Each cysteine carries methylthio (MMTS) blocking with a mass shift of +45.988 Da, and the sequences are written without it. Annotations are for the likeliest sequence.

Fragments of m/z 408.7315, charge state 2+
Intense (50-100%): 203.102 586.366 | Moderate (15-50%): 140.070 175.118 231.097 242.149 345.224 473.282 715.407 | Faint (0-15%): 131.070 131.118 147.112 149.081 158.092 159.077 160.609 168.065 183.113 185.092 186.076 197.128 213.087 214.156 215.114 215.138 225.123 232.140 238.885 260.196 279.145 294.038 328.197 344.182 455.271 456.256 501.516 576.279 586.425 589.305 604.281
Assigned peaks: [(175.118, "y1 +R"), (232.140, "y2 +G"), (345.224, "y3 +L"), (473.282, "y4 +Q"), (586.366, "y5 +L"), (715.407, "y6 +E"), (231.097, "b2 +TE"), (344.182, "b3 +L"), (158.092, "y1-NH3"), (215.114, "y2-NH3"), (328.197, "y3-NH3"), (455.271, "y4-H2O"), (456.256, "y4-NH3"), (213.087, "b2-H2O"), (203.102, "a2"), (214.156, "internal LQ-CO"), (242.149, "internal LQ")]
Ranked matches:
  TELQLGR (0.99)
Mods: none | Chemical formula: C34H61N11O12 | Precursor mass error: -2.0 ppm | Intensity explained: 76% | Backbone bonds with an ion: 6 of 6 | Neutral mass: 815.448 Da | Order not shown by the fragments: none

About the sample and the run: This sample is of Marchantia polymorpha origin. Protein cleavage by trypsin. Instrument: Orbitrap Exploris 480, HCD.